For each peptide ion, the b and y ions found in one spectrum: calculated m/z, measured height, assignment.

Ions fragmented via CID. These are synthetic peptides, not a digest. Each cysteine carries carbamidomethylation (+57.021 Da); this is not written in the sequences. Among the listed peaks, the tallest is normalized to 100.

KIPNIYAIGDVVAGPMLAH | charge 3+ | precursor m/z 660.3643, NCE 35
```
625.313 (100) <y6>
642.372 (86) <b12^2>
677.890 (80) <b13^2>
706.401 (44) <b14^2>
568.291 (37) <y5>
696.350 (37) <y7>
795.418 (20) <y8>
592.837 (16) <b11^2>
566.366 (10) <b5>
912.508 (10) <b18^2>
505.260 (9) <y10^2>
876.990 (9) <b17^2>
925.995 (9) <y18^2>
398.213 (8) <y8^2>
869.453 (8) <y17^2>
471.238 (6) <y4>
707.363 (6) <y14^2>
754.927 (6) <b15^2>
533.771 (5) <y11^2>
913.551 (5) <b8>
227.114 (4) <y2>
340.198 (4) <y3>
453.282 (4) <b4>
457.279 (4) <b8^2>
543.303 (4) <b10^2>
590.313 (4) <y12^2>
800.466 (4) <b7>
820.927 (4) <y16^2>
1085.599 (4) <b10>
284.649 (3) <y5^2>
485.790 (3) <b9^2>
729.429 (3) <b6>
894.487 (3) <y9>
1184.667 (3) <b11>
242.186 (2) <b2>
348.679 (2) <y7^2>
400.737 (2) <b7^2>
447.747 (2) <y9^2>
970.572 (2) <b9>
1009.514 (2) <y10>
1066.535 (2) <y11>
365.218 (1) <b6^2>
```

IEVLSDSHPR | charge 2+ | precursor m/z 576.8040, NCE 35
```
698.322 (100) <y6>
455.286 (75) <b4>
811.406 (70) <y7>
243.134 (62) <b2>
342.202 (50) <b3>
910.474 (48) <y8>
272.172 (46) <y2>
496.263 (35) <y4>
611.290 (27) <y5>
881.436 (25) <b8>
520.262 (21) <y9^2>
409.231 (13) <y3>
657.345 (10) <b6>
406.206 (8) <y7^2>
542.318 (8) <b5>
978.489 (6) <b9>
175.119 (5) <y1>
349.664 (4) <y6^2>
1039.517 (4) <y9>
441.222 (1) <b8^2>
744.377 (1) <b7>
```

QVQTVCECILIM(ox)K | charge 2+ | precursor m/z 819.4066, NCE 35
```
1082.504 (100) <y8>
755.377 (39) <y12^2>
520.316 (26) <y4>
1282.620 (20) <y10>
407.232 (19) <y3>
705.843 (16) <y11^2>
793.431 (13) <y6>
1181.573 (12) <y9>
294.148 (11) <y2>
922.474 (11) <y7>
1410.679 (11) <y11>
1231.581 (10) <b10>
556.309 (9) <b5>
633.400 (8) <y5>
1118.497 (7) <b9>
1344.665 (7) <b11>
356.193 (3) <b3>
457.241 (3) <b4>
716.340 (3) <b6>
1005.413 (3) <b8>
1491.700 (3) <b12>
541.756 (2) <y8^2>
591.290 (2) <y9^2>
641.814 (2) <y10^2>
845.382 (2) <b7>
```

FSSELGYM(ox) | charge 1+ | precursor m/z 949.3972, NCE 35
```
784.351 (100) <b7>
499.222 (69) <y4>
564.266 (30) <b5>
715.297 (28) <y6>
386.138 (26) <y3>
621.288 (19) <b6>
329.117 (16) <y2>
628.265 (11) <y5>
451.182 (4) <b4>
802.329 (3) <y7>
```

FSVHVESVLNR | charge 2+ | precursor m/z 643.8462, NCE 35
```
717.389 (100) <y6>
477.262 (84) <y8^2>
816.457 (76) <y7>
570.303 (51) <b5>
526.796 (29) <y9^2>
953.516 (29) <y8>
588.346 (27) <y5>
471.235 (26) <b4>
699.346 (13) <b6>
443.227 (11) <b8^2>
402.246 (10) <y3>
501.314 (7) <y4>
885.446 (6) <b8>
998.531 (6) <b9>
786.378 (5) <b7>
289.162 (4) <y2>
1052.585 (3) <y9>
1112.573 (3) <b10>
556.790 (2) <b10^2>
235.108 (1) <b2>
408.732 (1) <y7^2>
```

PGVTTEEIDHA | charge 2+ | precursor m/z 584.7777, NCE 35
```
915.405 (100) <y8>
814.358 (66) <y7>
540.254 (55) <b10^2>
713.310 (39) <y6>
942.441 (35) <b9>
1014.474 (31) <y9>
714.330 (29) <b7>
455.225 (25) <y4>
254.150 (24) <b3>
1071.495 (24) <y10>
227.114 (16) <y2>
456.245 (16) <b5>
827.415 (16) <b8>
355.198 (13) <b4>
342.141 (12) <y3>
536.251 (11) <y10^2>
292.637 (2) <y5^2>
407.682 (2) <y7^2>
458.206 (2) <y8^2>
507.741 (2) <y9^2>
```